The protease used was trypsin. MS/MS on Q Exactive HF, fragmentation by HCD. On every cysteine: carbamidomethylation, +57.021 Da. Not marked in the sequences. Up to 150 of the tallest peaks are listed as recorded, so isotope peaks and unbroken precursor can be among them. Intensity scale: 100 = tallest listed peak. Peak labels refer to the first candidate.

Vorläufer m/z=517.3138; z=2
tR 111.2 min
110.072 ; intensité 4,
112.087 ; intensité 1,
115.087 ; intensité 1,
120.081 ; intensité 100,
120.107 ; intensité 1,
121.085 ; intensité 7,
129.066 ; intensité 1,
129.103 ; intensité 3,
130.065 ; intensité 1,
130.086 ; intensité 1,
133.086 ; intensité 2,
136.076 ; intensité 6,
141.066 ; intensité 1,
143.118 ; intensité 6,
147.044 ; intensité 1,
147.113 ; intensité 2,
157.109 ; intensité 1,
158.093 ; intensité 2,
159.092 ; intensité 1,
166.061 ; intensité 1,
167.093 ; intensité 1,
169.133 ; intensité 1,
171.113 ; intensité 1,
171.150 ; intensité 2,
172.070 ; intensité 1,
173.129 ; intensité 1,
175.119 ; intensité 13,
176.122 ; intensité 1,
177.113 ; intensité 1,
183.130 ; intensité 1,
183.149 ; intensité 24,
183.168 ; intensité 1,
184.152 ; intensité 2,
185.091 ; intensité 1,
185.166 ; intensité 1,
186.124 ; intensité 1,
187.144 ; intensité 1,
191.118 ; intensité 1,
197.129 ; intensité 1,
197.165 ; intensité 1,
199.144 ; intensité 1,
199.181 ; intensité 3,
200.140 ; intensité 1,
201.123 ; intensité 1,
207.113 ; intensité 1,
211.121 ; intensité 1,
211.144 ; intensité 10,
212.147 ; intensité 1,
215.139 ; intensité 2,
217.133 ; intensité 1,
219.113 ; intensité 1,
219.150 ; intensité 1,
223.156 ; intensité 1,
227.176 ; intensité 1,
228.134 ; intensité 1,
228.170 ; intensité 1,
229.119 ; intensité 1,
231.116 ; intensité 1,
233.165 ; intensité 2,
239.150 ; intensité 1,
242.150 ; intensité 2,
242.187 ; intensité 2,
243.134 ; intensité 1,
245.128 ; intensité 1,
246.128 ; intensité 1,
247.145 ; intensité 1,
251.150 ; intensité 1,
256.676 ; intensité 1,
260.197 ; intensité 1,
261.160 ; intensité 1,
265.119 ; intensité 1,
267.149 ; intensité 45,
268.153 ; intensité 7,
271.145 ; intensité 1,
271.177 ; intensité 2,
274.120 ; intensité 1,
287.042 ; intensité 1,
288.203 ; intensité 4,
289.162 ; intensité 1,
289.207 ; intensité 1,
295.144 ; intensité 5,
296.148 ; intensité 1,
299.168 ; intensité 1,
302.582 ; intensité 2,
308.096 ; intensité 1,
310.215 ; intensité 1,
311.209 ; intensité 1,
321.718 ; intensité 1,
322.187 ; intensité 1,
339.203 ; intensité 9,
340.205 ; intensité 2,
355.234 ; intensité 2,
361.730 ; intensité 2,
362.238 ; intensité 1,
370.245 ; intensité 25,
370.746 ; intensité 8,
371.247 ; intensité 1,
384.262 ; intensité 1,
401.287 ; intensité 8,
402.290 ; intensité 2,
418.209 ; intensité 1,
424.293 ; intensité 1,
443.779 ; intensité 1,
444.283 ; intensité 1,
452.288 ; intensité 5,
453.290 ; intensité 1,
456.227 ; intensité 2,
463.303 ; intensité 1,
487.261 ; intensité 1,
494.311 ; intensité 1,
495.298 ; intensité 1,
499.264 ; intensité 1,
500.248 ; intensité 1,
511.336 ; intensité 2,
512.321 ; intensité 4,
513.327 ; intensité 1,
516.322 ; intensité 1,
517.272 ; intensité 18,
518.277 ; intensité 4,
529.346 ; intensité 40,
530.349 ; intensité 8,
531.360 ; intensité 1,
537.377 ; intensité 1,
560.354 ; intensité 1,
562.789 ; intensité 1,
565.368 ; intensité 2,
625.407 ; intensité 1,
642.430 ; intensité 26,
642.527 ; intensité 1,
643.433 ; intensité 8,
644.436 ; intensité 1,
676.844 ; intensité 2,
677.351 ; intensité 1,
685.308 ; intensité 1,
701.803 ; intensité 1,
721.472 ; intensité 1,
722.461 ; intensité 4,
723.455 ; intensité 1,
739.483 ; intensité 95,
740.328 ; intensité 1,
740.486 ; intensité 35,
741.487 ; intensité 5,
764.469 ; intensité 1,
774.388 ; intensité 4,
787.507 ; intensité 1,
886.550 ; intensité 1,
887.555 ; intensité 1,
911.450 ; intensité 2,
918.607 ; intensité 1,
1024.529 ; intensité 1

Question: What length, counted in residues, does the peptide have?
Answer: 8 amino acid residues.

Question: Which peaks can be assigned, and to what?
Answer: immonium F at 120.081, y6 at 739.483, a2 at 267.149, y4 at 529.346, y6 13C at 740.486, y5 at 642.430, y6²⁺ at 370.245, int. PL-CO at 183.149, y1 at 175.119, int. PL at 211.144, int. PLQ at 339.203, y3 at 401.287, y5 13C at 643.433, y4 13C at 530.349, y6²⁺ 13C at 370.746, immonium F 13C at 121.085, a2 13C at 268.153, b2 at 295.144, y6 13C2 at 741.487, int. PLQL at 452.288, y6-NH3 at 722.461, y4-NH3 at 512.321, y2 at 288.203, int. LL-CO at 199.181, int. PL-CO 13C at 184.152, y4-H2O at 511.336, y6-NH3²⁺ at 361.730, y3 13C at 402.290, int. LQ at 242.150, int. PLQ 13C at 340.205, y1-NH3 at 158.093, y2-NH3 at 271.177, int. PLQLL at 565.368, int. LQL at 355.234, int. PLQL 13C at 453.290, int. LL at 227.176, y7 at 886.550, y6²⁺ 13C2 at 371.247, y5-NH3 at 625.407, y7²⁺ at 443.779, int. PL 13C at 212.147, y1 13C at 176.122, immonium R-NH3 at 112.087, y5 13C2 at 644.436, y5²⁺ at 321.718, y4-NH3 13C at 513.327, int. FP at 245.128, int. FP-CO at 217.133, y3-NH3 at 384.262, y2 13C at 289.207, b2 13C at 296.148, y7 13C at 887.555, y7²⁺ 13C at 444.283, y1-H2O at 157.109

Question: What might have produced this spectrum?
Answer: FFPLQLLR
ID confidence: 99%

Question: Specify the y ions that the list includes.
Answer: y1, y2, y3, y4, y5, y6 and y7.

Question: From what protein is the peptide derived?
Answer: Apolipophorin (GEV33_014302, A0A8J6LD42), residues 3204 to 3211.

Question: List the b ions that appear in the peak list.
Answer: b2.

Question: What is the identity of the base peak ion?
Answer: The peak at m/z 120.081 is the ion immonium F, which here means the immonium ion of phenylalanine.